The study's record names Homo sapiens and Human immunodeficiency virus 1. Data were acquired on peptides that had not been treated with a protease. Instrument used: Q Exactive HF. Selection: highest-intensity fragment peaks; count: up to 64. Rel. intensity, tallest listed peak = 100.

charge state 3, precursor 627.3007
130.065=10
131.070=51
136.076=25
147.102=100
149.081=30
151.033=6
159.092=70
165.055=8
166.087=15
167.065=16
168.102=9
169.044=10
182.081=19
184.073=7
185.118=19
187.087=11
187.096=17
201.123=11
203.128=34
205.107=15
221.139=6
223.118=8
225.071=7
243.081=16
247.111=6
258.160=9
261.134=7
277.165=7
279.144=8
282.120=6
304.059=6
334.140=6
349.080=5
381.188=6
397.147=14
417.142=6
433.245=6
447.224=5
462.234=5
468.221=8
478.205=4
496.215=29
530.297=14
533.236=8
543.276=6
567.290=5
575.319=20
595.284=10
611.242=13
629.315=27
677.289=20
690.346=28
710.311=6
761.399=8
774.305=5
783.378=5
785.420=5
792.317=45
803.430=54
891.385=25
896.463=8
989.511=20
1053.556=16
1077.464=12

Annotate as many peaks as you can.
182.081 y1 +Y; 533.236 y4 +HVD; 677.289 y6 +GS; 792.317 y7 +D; 891.385 y8 +V; 1077.464 y9 +W; 543.276 b5; 690.346 b6 +F; 803.430 b7 +I; 989.511 b8 +W; 774.305 y7-H2O; 785.420 b7-H2O; 201.123 a2; 282.120 GSH internal; 334.140 GEF internal; 381.188 GSHV internal; 397.147 DGSH internal; 447.224 GEFI internal; 462.234 KGEF internal; 136.076 imm(Y); 159.092 imm(W)

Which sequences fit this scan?
DLKGEFIWVDGSHVDY - confident